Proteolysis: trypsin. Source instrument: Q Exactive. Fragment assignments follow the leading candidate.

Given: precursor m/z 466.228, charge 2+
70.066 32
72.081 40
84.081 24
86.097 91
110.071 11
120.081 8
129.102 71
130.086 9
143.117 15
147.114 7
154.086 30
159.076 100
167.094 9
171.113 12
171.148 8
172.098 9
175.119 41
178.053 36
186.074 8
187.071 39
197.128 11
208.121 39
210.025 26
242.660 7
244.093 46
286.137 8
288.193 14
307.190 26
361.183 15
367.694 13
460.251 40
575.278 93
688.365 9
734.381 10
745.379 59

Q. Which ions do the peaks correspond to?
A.
ion	m/z
y1+	175.119
y3+	361.183
y4+	460.251
y5+	575.278
y6+	688.365
y7+	745.379
b2+	187.071
b3+	244.093
a2+	159.076
int GL-CO	143.117
int GL	171.113
int GLD	286.137
immonium V	72.081
immonium L/I	86.097

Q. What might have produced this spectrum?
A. DAGLDVADR
How sure: high, 99%

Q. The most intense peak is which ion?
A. Assignment for m/z 159.076: a2+, i.e. the first 2 residues (DA), charge 1+, minus CO.

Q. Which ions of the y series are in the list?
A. y1, y3, y4, y5, y6 and y7.

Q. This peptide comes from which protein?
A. Isoleucine--tRNA ligase (ileS, A0A9R0NVN2), residues 987 to 995.

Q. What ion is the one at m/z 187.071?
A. At m/z 187.071 the ion is b2+, which denotes the first 2 residues (DA), charge 1+.